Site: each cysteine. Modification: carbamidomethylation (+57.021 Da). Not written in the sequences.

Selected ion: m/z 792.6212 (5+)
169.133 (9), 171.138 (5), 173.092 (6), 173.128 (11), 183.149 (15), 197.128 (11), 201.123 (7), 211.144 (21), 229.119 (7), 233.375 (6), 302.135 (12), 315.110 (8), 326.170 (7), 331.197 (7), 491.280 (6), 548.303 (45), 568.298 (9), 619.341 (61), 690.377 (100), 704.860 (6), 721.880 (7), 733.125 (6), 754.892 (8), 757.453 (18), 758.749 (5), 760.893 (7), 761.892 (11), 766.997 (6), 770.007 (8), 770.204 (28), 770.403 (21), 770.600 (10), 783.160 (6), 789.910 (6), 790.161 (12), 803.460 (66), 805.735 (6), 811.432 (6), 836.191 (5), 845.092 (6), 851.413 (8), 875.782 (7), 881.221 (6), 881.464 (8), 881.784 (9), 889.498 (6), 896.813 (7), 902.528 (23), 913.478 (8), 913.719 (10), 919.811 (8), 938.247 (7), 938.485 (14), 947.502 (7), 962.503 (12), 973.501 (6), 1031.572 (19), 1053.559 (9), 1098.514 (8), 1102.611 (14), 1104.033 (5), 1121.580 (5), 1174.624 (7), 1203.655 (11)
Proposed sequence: LPVEELCQEVKNFDAAIVRSDTKITAEVLAAGSGSLK
ID confidence: good
Modifications: only the fixed ones
Elemental formula: C172H288N46O58S
Theoretical neutral mass: 3958.0721 Da
Precursor mass error: -0.6 ppm
Matched intensity: 66%
Bonds covered: 15 of 36
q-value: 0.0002
Taxon: Drosophila melanogaster
Precursor neutral mass: 3958.070 Da
Stretches of unproven order: V3-E5, L6-E9, V10-D14, A15-K23, S33-K37
Ion assignments: 491.280 y5, 548.303 y6, 619.341 y7, 690.377 y8, 803.460 y9, 902.528 y10, 1031.572 y11, 1102.611 y12, 1203.655 y13, 770.007 y36^5, 211.144 b2, 568.298 b5, 1098.514 b9, 851.413 b14^2, 881.784 b23^3, 183.149 a2, 169.133 PV-CO internal, 173.092 TA internal, 173.128 SL-CO internal, 197.128 PV internal, 201.123 SL internal, 229.119 VE internal, 302.135 TAE internal, 326.170 PVE internal, 770.204 y36^5 iso1, 770.403 y36^5 iso2, 770.600 y36^5 iso3

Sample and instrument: The biological material was derived from Drosophila melanogaster. Experimental condition: material: ovary; extract: streptavidin-enriched biotinylated peptides. The digestion used trypsin. Spectra were recorded on Orbitrap Eclipse using HCD fragmentation.